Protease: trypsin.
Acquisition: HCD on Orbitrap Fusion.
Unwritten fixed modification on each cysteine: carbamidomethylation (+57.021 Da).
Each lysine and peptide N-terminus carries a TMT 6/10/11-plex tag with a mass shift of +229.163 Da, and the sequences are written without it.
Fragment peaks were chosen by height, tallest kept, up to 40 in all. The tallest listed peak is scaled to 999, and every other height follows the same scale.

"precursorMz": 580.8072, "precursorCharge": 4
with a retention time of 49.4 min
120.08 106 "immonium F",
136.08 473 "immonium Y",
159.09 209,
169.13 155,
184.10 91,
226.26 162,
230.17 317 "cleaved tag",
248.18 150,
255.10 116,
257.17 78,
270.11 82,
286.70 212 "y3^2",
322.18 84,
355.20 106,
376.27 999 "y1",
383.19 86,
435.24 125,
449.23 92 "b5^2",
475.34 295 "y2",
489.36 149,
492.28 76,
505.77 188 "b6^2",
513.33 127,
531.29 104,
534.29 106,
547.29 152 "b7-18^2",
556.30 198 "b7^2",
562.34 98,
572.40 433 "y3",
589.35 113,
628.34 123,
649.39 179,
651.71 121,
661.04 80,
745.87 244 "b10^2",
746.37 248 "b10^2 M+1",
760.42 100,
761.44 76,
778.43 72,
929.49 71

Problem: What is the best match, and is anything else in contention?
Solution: RGFCFITYTDEEPVK 0.99

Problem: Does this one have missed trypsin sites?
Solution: 1 missed, following R1.